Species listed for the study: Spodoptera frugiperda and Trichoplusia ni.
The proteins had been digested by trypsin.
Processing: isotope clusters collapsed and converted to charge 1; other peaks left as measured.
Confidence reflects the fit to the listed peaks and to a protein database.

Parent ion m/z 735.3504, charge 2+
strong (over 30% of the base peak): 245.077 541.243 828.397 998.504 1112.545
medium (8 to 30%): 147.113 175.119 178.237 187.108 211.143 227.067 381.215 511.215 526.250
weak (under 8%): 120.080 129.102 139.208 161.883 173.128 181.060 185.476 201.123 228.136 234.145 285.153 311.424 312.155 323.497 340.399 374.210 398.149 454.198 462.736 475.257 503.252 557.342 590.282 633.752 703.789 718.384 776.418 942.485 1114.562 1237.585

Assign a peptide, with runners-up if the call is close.
EDINGISSLC[Carbamidomethyl]FSK
Estimated confidence: 0.99
Competing matches: none

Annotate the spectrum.
y1+ at 147.11, y2+ at 234.15, y3+ at 381.22, y4+ at 541.24, y7+ at 828.40, y9+ at 998.50, y10+ at 1112.55, b2+ at 245.08, y1-H2O+ at 129.10, y8-NH3++ at 462.74, b2-H2O+ at 227.07, b4-H2O+ at 454.20, b5-H2O+ at 511.22, int. IS-CO at 173.13, int. IS at 201.12, int. IN at 228.14, imm F at 120.08